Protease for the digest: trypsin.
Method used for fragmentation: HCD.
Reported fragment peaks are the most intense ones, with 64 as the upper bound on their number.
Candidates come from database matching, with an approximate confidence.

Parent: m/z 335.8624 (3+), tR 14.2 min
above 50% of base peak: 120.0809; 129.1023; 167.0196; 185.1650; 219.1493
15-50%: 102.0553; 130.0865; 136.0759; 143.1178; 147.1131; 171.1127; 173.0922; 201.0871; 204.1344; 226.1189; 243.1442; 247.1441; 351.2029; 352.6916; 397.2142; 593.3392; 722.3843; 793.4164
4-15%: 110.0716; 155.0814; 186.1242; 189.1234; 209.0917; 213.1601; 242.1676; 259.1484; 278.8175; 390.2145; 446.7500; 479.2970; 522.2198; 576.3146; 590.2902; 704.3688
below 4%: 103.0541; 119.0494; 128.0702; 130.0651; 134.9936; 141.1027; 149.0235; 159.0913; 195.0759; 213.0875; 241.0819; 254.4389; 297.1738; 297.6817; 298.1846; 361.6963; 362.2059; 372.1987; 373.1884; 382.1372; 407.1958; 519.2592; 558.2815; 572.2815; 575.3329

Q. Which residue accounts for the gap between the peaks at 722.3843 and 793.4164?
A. Taking the difference yields 71.0321, in agreement with alanine (A), residue mass 71.0371.

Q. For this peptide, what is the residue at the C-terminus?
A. Lysine, i.e. K.

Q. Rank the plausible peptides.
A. LVAENKFGK (99%)

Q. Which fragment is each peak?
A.
y(1): 147.1131
y(2): 204.1344
y(3): 351.2029
y(4): 479.2970
y(5): 593.3392
y(5) 2+: 297.1738
y(6): 722.3843
y(6) 2+: 361.6963
y(7): 793.4164
y(7) 2+: 397.2142
y(8) 2+: 446.7500
b(2): 213.1601
y(1)-H2O: 129.1023
y(1)-NH3: 130.0865
y(2)-H2O: 186.1242
y(5)-NH3: 576.3146
y(6)-H2O: 704.3688
y(6)-H2O 2+: 352.6916
a(2): 185.1650
internal-VA-CO: 143.1178
internal-VA: 171.1127
internal-AE-CO: 173.0922
internal-AE: 201.0871
internal-NK: 243.1442
internal-NKF: 390.2145
internal-ENKF: 519.2592
immonium E: 102.0553
immonium F: 120.0809

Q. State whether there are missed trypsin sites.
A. Yes: after K6 (1 in all).